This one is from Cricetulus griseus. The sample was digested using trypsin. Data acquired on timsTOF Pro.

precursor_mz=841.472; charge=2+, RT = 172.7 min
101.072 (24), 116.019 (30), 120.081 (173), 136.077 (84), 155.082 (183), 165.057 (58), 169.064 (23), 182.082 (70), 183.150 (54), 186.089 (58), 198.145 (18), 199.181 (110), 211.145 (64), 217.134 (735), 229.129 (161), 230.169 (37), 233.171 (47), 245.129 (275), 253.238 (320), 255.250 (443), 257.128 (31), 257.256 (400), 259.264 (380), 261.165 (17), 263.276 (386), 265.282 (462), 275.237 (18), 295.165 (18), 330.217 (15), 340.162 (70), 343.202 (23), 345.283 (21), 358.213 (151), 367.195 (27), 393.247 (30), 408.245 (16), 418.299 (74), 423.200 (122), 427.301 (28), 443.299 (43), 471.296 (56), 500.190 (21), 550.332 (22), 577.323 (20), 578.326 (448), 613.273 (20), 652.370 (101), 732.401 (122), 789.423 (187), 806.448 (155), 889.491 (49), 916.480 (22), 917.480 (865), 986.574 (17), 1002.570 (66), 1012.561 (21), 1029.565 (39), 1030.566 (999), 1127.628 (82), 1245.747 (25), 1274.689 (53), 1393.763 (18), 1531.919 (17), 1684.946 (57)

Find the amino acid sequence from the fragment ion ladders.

A precursor at m/z 841.472 with charge 2+ means a neutral mass of 1680.929 Da.

Stepping through the y ions from the C-terminus, beginning from water plus a proton (19.018):
y1 182.082: +163.064 = Y
y2 295.165: +113.083 = L/I
y3 408.245: +113.080 = L/I
y5 652.370: +244.125 = perhaps F + P, or L/I + M (order unknown)
Gap between the last y ion and the whole peptide (MH+): 1029.57 = an unassigned stretch

b-ion ladder, read starting at the N-terminus, from a single proton (1.007):
b1 418.299: +417.292 = L/I with the terminal +304.21
b2 578.326: +160.027 = C(+57.02)
b4 732.401: +154.075 = perhaps G + P (order unknown)
b5 789.423: +57.022 = G
b6 917.480: +128.057 = Q
b7 1030.566: +113.086 = L/I
b8 1127.628: +97.062 = P
b9 1274.689: +147.061 = F
From the final b ion to the full peptide (MH+, water subtracted): 389.24 = an unassigned stretch

What the steps support is (+304.21)-LC(+57.02)[154.075]GQLPFLLY; they leave the rest open. Read L as L or I.

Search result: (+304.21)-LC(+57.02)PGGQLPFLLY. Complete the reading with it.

- PG: calculated 154.074, observed 154.075
The peptide's calculated mass is 1680.923 Da.

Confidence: 99%
Labelled peaks: b7 1030.566, b6 917.480, b2 578.326, b5 789.423, imm F 120.081, int. LPF 358.213, b4 732.401, y5 652.370, imm Y 136.077, b8 1127.628, b1 418.299, y1 182.082, int. PGGQ 340.162, a7 1002.570, int. LPFL 471.296, b9 1274.689, a6 889.491, imm Q 101.072, a2 550.332, b7-H2O 1012.561, y2 295.165, y3 408.245